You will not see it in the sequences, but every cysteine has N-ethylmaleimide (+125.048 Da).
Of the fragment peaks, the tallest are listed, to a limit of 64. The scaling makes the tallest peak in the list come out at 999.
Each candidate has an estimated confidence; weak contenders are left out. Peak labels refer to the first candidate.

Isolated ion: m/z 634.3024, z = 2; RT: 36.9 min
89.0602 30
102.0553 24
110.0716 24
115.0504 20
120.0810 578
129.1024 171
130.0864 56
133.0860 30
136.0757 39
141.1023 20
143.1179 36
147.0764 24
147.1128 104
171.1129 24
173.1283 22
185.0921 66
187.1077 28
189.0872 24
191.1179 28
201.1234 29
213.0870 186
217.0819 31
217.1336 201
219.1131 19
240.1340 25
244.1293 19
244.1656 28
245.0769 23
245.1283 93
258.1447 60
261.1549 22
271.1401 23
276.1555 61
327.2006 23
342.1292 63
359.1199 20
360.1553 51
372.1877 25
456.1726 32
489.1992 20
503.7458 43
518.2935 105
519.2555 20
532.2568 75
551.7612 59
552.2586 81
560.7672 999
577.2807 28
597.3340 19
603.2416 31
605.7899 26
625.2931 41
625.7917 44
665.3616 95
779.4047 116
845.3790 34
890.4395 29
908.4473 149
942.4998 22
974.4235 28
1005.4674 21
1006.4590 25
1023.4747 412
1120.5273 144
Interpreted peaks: y1 +K at 147.11, y2 +E at 276.16, y3 +K(+114.04) at 518.29, y4 +F at 665.36, y5 +N at 779.40, y6 +E at 908.45, y7 +D at 1023.47, y8 +P at 1120.53, y8++ at 560.77, b2 +FP at 245.13, b3 +D at 360.16, b4 +E at 489.20, b5 +N at 603.24, y1-H2O at 129.10, y1-NH3 at 130.09, y2-H2O at 258.14, y6-H2O at 890.44, y7-H2O at 1005.47, y8-H2O++ at 551.76, y8-NH3++ at 552.26, a2 at 217.13, precursor-H2O++ at 625.29, precursor-NH3++ at 625.79, int. PD-CO at 185.09, int. PD at 213.09, int. DE-CO at 217.08, int. DE at 245.08, int. PDE at 342.13, int. DEN at 359.12, int. K(+114.04)E at 372.19, int. PDEN at 456.17, int. FK(+114.04)E at 519.26, int. PDENFK(+114.04) at 845.38, imm. E at 102.06, imm. F at 120.08
Top hit: FPDENFK(+114.04)EK (very high, 99%)
Mods: a diglycine remnant of ubiquitin on K7 | Calculated mass: 1266.5881 Da | Intensity explained: 84% | Bonds covered: 8 of 8 | Neutral mass: 1266.590 Da

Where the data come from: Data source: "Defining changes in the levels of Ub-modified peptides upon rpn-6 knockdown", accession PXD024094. Taxon: Caenorhabditis elegans. Sample details: material: whole worms; genotype: wild type; time: day 5 of adulthood; extract: diGly (K-ε-GG) peptide enrichment; treatment: rpn-6 RNAi. Proteins were proteolysed with trypsin. Instrument: Q Exactive HF (fragmentation by HCD).